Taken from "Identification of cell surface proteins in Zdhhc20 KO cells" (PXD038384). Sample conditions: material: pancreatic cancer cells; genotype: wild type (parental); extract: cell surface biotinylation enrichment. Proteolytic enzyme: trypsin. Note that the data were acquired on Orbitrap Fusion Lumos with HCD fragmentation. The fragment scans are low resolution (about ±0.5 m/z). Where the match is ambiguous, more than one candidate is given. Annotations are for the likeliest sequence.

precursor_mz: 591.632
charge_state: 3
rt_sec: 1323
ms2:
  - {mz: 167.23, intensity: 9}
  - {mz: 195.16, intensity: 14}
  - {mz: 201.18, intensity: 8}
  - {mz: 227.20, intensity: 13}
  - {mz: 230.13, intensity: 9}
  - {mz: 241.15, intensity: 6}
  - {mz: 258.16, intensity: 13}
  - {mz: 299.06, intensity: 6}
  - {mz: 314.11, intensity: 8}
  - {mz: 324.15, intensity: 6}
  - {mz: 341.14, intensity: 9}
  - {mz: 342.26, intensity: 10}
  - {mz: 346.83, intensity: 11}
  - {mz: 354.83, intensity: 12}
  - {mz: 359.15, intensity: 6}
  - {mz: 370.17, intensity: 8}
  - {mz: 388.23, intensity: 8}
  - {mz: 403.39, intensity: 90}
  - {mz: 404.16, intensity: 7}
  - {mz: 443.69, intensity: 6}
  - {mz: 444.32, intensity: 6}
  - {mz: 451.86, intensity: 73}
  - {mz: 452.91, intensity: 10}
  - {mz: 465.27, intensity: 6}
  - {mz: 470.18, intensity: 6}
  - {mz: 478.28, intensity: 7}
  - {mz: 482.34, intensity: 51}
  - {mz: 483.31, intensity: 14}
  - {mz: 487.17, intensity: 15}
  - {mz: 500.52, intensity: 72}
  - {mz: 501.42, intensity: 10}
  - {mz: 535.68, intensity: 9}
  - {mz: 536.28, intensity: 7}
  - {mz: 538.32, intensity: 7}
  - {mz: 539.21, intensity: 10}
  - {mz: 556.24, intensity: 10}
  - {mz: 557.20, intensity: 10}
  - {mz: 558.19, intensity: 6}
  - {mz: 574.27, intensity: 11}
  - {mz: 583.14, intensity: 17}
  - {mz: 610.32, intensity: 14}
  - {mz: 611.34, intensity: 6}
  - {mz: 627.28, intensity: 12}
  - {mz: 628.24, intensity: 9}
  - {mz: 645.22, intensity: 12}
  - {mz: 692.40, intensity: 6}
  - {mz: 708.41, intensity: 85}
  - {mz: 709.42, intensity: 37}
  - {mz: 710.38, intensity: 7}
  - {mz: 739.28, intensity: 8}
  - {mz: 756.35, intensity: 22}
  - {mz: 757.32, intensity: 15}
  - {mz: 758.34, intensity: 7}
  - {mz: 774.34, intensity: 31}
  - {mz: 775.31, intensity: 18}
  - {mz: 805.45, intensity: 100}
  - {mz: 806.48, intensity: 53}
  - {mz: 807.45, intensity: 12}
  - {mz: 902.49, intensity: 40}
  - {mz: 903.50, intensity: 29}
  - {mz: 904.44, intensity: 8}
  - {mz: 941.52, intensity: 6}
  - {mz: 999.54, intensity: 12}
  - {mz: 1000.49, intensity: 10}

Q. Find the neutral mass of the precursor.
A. By the relation M = (m/z − 1.00728) × 3, M is 1771.874 Da.

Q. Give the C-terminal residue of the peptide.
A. Leucine or isoleucine [L/I].

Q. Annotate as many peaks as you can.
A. 482.34 (y4); 708.41 (y6 +PE); 354.83 (y6^2); 805.45 (y7 +P); 403.39 (y7^2); 902.49 (y8 +P); 451.86 (y8^2); 999.54 (y9 +P); 500.52 (y9^2); 258.16 (b2 +QE); 359.15 (b3 +T); 487.17 (b4 +Q); 574.27 (b5 +S); 645.22 (b6 +A); 774.34 (b7 +E); 465.27 (y4-NH3); 241.15 (b2-NH3); 341.14 (b3-H2O); 470.18 (b4-NH3); 556.24 (b5-H2O); 557.20 (b5-NH3); 627.28 (b6-H2O); 756.35 (b7-H2O); 230.13 (a2); 483.31 (y4+i); 709.42 (y6+i); 775.31 (b7+i); 806.48 (y7+i); 903.50 (y8+i)

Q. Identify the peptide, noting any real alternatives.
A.
* QETQSAEPPPPEPPRI (prob. 99%)

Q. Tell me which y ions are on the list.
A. y4, y6, y7, y8 and y9.

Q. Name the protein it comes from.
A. CD99 antigen-like protein 2 (Cd99l2, Q8BIF0), residues 222 to 237.